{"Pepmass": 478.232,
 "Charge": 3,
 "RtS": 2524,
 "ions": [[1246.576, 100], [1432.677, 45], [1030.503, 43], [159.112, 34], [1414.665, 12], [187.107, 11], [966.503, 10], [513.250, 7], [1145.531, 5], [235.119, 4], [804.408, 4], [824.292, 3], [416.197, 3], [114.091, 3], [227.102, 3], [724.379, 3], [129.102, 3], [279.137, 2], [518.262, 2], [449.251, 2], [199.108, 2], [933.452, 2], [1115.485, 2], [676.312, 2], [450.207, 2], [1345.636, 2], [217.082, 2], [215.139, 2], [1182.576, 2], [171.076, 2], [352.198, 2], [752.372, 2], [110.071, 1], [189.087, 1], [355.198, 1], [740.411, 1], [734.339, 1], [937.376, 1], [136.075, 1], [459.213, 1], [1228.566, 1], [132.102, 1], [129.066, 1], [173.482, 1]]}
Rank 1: SVTDPEKYPHM(ox)L
Est. probability: 99%
Competing matches: nothing close
Chemical formula: C63H97N15O21S | Monoisotopic mass: 1431.6704 Da | Explained intensity: 90% | Bonds covered: 11 of 11 | From protein: U6 snRNA-associated Sm-like protein LSm2 (LSM2, Q9Y333) | Location: 44-55 | Taxon: Homo sapiens | Order not fixed by the main ion series: none
Matched peaks:
ion	m/z
Imm-H	110.071
y1-18	114.091
y1	132.102
Imm-Y	136.075
a2	159.112
b2	187.107
int. TD-28	189.087
int. PE-28	199.108
y2-64	215.139
int. TD	217.082
int. PE	227.102
int. PH	235.119
y2	279.137
y3-64	352.198
int. PEK	355.198
y3	416.197
y4-64	449.251
y4	513.250
int. PEKY	518.262
y5	676.312
y6-64	740.411
int. PEKYPH	752.372
y6	804.408
y7	933.452
y8-64	966.503
y8	1030.503
y9	1145.531
y10-64	1182.576
y10-18	1228.566
y10	1246.576
y11	1345.636
p	1432.677

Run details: This sample is of Homo sapiens origin. Conditions of this sample: run type: fraction series; strain: SK-N-MC expressing HLA-A*02:01; material: cells; health: Ewing sarcoma; treatment: untreated; extract: HLA class I peptides (bb7.2 immunoprecipitation); fraction: 10. No protease digestion was performed before the peptides were measured. Mass spectrometer used: Orbitrap Fusion.